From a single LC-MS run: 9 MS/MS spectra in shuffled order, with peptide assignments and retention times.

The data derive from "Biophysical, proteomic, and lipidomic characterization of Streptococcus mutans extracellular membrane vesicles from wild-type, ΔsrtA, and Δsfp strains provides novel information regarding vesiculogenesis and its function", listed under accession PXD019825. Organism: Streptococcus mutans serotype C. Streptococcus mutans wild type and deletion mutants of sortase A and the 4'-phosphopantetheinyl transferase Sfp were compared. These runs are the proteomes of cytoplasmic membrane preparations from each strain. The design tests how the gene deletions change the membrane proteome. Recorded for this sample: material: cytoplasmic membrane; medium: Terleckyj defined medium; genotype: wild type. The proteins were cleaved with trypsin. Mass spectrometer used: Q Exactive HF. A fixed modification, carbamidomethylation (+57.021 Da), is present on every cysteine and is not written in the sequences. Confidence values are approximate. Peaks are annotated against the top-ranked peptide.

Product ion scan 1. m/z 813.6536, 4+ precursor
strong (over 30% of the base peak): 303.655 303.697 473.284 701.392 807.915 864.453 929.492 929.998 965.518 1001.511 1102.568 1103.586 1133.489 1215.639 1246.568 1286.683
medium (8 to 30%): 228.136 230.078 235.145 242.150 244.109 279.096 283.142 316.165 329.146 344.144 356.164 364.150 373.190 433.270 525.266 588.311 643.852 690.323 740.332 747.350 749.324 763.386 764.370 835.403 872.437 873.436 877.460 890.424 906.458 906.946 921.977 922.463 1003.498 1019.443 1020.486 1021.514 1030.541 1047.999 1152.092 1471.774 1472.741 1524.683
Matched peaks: 473.284 = y4+; 588.311 = y5+; 701.392 = y6+; 864.453 = y7+; 1001.511 = y8+; 1102.568 = y9+; 1215.639 = y10+; 1286.683 = y11+; 643.852 = y11++; 807.915 = y14++; 921.977 = y16++; 1003.498 = y17++; 1019.443 = b8+; 1133.489 = b9+; 1246.568 = b10+; 1524.683 = b12+; 228.136 = NL internal; 230.078 = DN internal; 279.096 = YD internal; 329.146 = DNV internal; 344.144 = DID internal
Peptide: AEEYFHLENLYDIDNVALTHYIDNALR (confidence 90%)
Recorded at 125.9 min

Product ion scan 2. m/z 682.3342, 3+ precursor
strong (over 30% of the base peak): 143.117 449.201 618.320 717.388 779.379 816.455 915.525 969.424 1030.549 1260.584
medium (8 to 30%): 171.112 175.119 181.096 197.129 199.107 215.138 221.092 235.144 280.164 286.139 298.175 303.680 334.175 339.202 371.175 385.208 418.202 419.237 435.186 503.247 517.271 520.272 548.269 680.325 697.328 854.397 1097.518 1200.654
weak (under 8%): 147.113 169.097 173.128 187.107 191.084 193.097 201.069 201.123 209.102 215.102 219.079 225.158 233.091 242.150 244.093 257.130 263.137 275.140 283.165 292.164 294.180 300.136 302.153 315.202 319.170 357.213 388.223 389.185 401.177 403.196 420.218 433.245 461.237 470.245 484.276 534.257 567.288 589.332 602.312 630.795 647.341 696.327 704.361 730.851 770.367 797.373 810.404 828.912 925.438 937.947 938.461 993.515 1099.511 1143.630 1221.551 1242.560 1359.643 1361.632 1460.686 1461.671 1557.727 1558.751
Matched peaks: 175.119 = y1+; 319.170 = y3+; 420.218 = y4+; 567.288 = y5+; 696.327 = y6+; 797.373 = y7+; 854.397 = y8+; 969.424 = y9+; 1097.518 = y10+; 1260.584 = y11+; 630.795 = y11++; 1359.643 = y12+; 680.325 = y12++; 1460.686 = y13+; 730.851 = y13++; 1557.727 = y14+; 779.379 = y14++; 828.912 = y15++; 937.947 = y17++; 171.112 = b2+; 302.153 = b3+; 389.185 = b4+; 403.196 = y4-NH3+; 275.140 = y5-H2O++; 1242.560 = y11-H2O+; 770.367 = y14-H2O++; 371.175 = b4-H2O+; 470.245 = b5-H2O+; 1461.671 = b14-NH3+; 143.117 = a2+; 280.164 = VPT-H2O internal; 298.175 = VPT internal; 385.208 = SVPT internal; 435.186 = GTEF internal; 461.237 = PTVY internal; 589.332 = PTVYK internal; 704.361 = PTVYKD internal
Peptide: GIMSVPTVYKDGTEFTSGR (confidence 90%)
Probable co-eluting peptide: YGLDVVVTVNER, 2+, precursor 682.37. Ions: 221.092 = b2+; 334.175 = b3+; 418.202 = y3+; 449.201 = b4+; 517.271 = y4+; 548.269 = b5+; 618.320 = y5+; 647.341 = b6+; 717.388 = y6+; 816.455 = y7+; 915.525 = y8+; 1030.549 = y9+; 1143.630 = y10+; 1200.654 = y11+
Recorded at 71.6 min

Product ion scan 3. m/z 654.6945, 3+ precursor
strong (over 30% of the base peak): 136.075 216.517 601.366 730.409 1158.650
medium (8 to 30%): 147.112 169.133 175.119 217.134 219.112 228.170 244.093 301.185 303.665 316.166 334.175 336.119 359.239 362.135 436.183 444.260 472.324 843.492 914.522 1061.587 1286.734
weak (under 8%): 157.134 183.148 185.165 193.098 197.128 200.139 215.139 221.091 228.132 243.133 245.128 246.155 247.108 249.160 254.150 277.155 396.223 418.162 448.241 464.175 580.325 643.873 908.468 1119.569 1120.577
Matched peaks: 175.119 = y1+; 246.155 = y2+; 359.239 = y3+; 472.324 = y4+; 601.366 = y5+; 301.185 = y5++; 730.409 = y6+; 843.492 = y7+; 914.522 = y8+; 1061.587 = y9+; 1158.650 = y10+; 1286.734 = y11+; 643.873 = y11++; 244.093 = b3+; 464.175 = b5+; 1119.569 = b11+; 436.183 = a5+; 193.098 = GY-CO internal; 215.139 = IE-CO internal; 217.134 = PF-CO internal; 219.112 = FA internal; 221.091 = GY internal; 228.170 = VK internal; 243.133 = IE internal; 245.128 = PF internal; 249.160 = YI-CO internal; 277.155 = YI internal; 316.166 = PFA internal; 334.175 = GYI internal; 336.119 = DGY internal; 444.260 = KPFA internal; 136.075 = imm Y; 1120.577 = b11+ isotope
Peptide: GADGYIVKPFAIEELLAR (confidence 99%)
Recorded at 107.7 min

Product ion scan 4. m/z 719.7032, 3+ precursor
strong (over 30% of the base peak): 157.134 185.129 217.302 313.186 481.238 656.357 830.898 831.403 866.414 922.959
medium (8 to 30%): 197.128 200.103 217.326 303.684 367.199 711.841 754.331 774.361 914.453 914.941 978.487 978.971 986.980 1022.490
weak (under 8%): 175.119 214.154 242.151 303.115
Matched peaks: 367.199 = y3+; 481.238 = y4+; 754.331 = y7+; 774.361 = y13++; 830.898 = y14++; 866.414 = y15++; 922.959 = y16++; 986.980 = y17++; 1022.490 = y18++; 185.129 = b2+; 313.186 = b3+; 914.453 = y16-NH3++; 978.487 = y17-NH3++; 157.134 = a2+; 200.103 = AQ internal; 214.154 = QL-CO internal; 242.151 = QL internal; 831.403 = y14++ isotope
Peptide: LAQLAIEELRHETGDNGYK (confidence 99%)
Recorded at 59.3 min

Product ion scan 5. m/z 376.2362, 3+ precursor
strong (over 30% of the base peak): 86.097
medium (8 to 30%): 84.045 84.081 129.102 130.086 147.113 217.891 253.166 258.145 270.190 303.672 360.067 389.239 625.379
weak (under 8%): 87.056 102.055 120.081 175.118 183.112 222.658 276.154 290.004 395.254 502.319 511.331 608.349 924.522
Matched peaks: 147.113 = y1+; 276.154 = y2+; 389.239 = y3+; 502.319 = y4+; 270.190 = b2+; 511.331 = b4+; 625.379 = b5+; 129.102 = y1-H2O+; 130.086 = y1-NH3+; 258.145 = y2-H2O+; 253.166 = b2-NH3+; 608.349 = b5-NH3+; 84.045 = imm E-H2O; 84.081 = imm K-NH3; 86.097 = imm L/I; 87.056 = imm N; 102.055 = imm E
Peptide: LRIQNLLEK (confidence 99%)
Recorded at 48.1 min

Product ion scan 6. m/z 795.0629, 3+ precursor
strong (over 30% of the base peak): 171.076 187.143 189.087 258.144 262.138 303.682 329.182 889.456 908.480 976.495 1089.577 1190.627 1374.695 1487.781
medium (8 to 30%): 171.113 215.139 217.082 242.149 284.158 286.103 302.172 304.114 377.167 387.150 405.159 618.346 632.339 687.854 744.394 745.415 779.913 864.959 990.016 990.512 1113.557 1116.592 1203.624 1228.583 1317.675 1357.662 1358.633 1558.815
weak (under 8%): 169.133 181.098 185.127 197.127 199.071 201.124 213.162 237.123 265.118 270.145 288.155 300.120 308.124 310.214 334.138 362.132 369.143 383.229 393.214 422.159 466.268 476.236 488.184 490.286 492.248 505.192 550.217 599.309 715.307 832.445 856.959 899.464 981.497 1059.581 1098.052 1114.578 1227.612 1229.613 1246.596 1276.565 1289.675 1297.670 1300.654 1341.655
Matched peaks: 262.138 = y2+; 377.167 = y3+; 476.236 = y4+; 632.339 = y5+; 745.415 = y6+; 1059.581 = y9+; 1116.592 = y10+; 1203.624 = y11+; 1317.675 = y12+; 1374.695 = y13+; 687.854 = y13++; 1487.781 = y14+; 744.394 = y14++; 1558.815 = y15+; 779.913 = y15++; 864.959 = y17++; 908.480 = y18++; 990.016 = y19++; 1098.052 = y21++; 189.087 = b2+; 304.114 = b3+; 405.159 = b4+; 1300.654 = y12-NH3+; 1357.662 = y13-NH3+; 899.464 = y18-H2O++; 981.497 = y19-NH3++; 171.076 = b2-H2O+; 286.103 = b3-H2O+; 387.150 = b4-H2O+; 550.217 = b5-H2O+; 171.113 = GI internal; 185.127 = IA internal; 199.071 = TD-H2O internal; 217.082 = TD internal; 237.123 = TY-CO internal; 242.149 = GIA internal; 258.144 = SGI internal; 265.118 = TY internal; 308.124 = YSG internal; 329.182 = SGIA internal; 990.512 = y19++ isotope
Peptide: STDTYSGIAIGNSGSNLLRVDDK (confidence 99%)
Probable co-eluting peptide: TISVTLSGVDGATEIK, 2+, precursor 795.93. Ions: 215.139 = b2+; 302.172 = b3+; 490.286 = y4+; 618.346 = y6+; 832.445 = y8+; 889.456 = y9+; 976.495 = y10+; 1089.577 = y11+; 1190.627 = y12+
Recorded at 72.9 min

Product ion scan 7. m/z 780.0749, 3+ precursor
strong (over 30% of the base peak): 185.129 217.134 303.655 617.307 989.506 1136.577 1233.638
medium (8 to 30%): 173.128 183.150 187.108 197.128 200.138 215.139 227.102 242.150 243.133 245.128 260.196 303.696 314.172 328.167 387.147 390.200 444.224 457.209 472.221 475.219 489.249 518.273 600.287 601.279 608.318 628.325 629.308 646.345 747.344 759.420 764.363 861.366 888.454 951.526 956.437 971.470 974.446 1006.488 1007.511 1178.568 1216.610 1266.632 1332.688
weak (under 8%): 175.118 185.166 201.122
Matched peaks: 260.196 = y2+; 518.273 = y4+; 646.345 = y5+; 759.420 = y6+; 888.454 = y7+; 989.506 = y8+; 1136.577 = y9+; 1233.638 = y10+; 1332.688 = y11+; 489.249 = b5+; 617.307 = b6+; 764.363 = b7+; 1006.488 = b9+; 628.325 = y5-H2O+; 629.308 = y5-NH3+; 1216.610 = y10-NH3+; 608.318 = y10-H2O++; 472.221 = b5-NH3+; 600.287 = b6-NH3+; 747.344 = b7-NH3+; 197.128 = VP internal; 215.139 = IE-CO internal; 217.134 = PF-CO internal; 242.150 = IQ internal; 243.133 = IE internal; 245.128 = PF internal; 387.147 = QEE internal; 390.200 = FIE internal; 475.219 = PFTE internal
Peptide: FGGNIQFIEVPFTEIQEEIK (confidence 90%)
Recorded at 129.5 min

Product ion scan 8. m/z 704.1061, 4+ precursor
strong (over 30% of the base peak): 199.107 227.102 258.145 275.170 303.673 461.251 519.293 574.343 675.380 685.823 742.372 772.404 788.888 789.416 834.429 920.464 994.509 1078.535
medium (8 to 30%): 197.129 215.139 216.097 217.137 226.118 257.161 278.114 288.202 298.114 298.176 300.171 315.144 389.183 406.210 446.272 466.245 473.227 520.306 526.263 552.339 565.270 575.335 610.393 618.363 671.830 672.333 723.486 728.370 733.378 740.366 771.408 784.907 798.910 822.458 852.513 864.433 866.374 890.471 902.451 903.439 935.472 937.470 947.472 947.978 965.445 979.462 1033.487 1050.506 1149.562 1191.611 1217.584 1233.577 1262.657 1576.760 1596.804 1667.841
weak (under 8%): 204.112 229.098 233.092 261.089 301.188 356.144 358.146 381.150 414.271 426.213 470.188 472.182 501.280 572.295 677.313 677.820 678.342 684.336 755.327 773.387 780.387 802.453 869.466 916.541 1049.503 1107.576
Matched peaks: 275.170 = y2+; 461.251 = y3+; 574.343 = y4+; 675.380 = y5+; 789.416 = y6+; 920.464 = y7+; 1049.503 = y8+; 1217.584 = y10+; 278.114 = b2+; 406.210 = b3+; 519.293 = b4+; 618.363 = b5+; 733.378 = b6+; 1233.577 = b10+; 685.823 = b11++; 742.372 = b12++; 1596.804 = b13+; 798.910 = b13++; 1667.841 = b14+; 834.429 = b14++; 947.472 = b16++; 257.161 = y2-H2O+; 258.145 = y2-NH3+; 771.408 = y6-H2O+; 772.404 = y6-NH3+; 902.451 = y7-H2O+; 903.439 = y7-NH3+; 565.270 = y9-NH3++; 261.089 = b2-NH3+; 389.183 = b3-NH3+; 501.280 = b4-H2O+; 677.313 = b11-NH3++; 197.129 = TL-H2O internal; 199.107 = PE-CO internal; 215.139 = TL internal; 216.097 = NT internal; 227.102 = PE internal; 300.171 = LW internal; 315.144 = WQ internal; 381.150 = NEH internal; 472.182 = PEMN internal; 677.820 = b11-NH3++ isotope; 947.978 = b16++ isotope
Peptide: YNKIVDAWNEHLIAPEMNTLWQK (confidence 99%)
Recorded at 97.9 min

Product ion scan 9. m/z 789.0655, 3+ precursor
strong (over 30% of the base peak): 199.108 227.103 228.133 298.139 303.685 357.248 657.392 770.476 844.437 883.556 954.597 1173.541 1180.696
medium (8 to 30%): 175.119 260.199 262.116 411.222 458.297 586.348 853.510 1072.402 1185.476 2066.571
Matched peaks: 260.199 = y2+; 357.248 = y3+; 458.297 = y4+; 586.348 = y5+; 657.392 = y6+; 770.476 = y7+; 883.556 = y8+; 954.597 = y9+; 1180.696 = y11+; 1072.402 = b9+; 1185.476 = b10+; 199.108 = TP internal; 227.103 = PE internal; 228.133 = NL internal; 262.116 = FN internal; 298.139 = PEA internal; 411.222 = LPEA internal
Peptide: MNTSDFDFNLPEALIAQTPLK (confidence 99%)
Recorded at 132.0 min